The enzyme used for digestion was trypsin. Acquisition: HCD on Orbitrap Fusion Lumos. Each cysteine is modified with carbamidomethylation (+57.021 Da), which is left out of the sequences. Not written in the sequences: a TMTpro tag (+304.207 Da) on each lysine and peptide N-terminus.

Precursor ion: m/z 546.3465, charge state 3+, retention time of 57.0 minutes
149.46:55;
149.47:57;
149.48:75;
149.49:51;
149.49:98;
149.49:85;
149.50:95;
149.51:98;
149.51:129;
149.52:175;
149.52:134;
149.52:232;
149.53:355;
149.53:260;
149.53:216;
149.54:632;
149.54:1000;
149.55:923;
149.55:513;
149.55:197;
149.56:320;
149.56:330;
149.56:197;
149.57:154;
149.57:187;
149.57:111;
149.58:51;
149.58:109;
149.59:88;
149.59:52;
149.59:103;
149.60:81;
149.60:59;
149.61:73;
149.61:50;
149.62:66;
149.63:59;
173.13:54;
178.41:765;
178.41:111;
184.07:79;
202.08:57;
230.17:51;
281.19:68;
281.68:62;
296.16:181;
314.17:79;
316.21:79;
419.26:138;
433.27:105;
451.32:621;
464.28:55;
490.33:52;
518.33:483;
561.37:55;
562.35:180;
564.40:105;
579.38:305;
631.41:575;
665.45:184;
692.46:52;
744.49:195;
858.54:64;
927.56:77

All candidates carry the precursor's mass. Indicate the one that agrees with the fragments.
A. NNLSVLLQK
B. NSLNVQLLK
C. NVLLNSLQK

C
Compare the matched b and y ions: 4 for A, 3 for B and 8 for C.

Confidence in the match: 99%
Labelled peaks: 451.32: y1 | 631.41: b3 | 518.33: b2 | 579.38: y2 | 744.49: b4 | 562.35: y2-NH3 | 419.26: b1 | 927.56: b6-H2O | 858.54: b5 | 281.68: y2-NH3++ | 561.37: y2-H2O | 692.46: y3 | 490.33: a2